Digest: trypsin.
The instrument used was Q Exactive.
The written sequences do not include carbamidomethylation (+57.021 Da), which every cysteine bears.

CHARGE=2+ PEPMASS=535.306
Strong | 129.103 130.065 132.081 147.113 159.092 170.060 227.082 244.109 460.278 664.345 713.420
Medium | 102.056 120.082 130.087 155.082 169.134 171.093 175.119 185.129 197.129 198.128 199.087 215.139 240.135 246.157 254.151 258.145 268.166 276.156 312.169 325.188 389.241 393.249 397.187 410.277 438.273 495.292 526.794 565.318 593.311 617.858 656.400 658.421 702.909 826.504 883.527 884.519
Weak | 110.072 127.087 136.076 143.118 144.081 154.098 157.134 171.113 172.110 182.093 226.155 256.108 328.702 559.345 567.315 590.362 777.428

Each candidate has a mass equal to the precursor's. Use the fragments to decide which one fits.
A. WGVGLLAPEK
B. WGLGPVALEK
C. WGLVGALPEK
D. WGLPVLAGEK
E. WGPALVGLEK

Candidate B.

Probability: 99%
Fragment ions:
m/z 159.09: imm W
m/z 244.11: b2
m/z 713.42: y7
m/z 460.28: y4
m/z 129.10: y1-18
m/z 147.11: y1
m/z 130.09: y1-17
m/z 883.53: y9
m/z 258.15: y2-18
m/z 268.17: internal LGP
m/z 656.40: y6
m/z 276.16: y2
m/z 389.24: y3
m/z 325.19: internal GLGP
m/z 254.15: internal GPV
m/z 526.79: parent-17(2+)
m/z 102.06: imm E
m/z 826.50: y8
m/z 328.70: y6(2+)
m/z 559.35: y5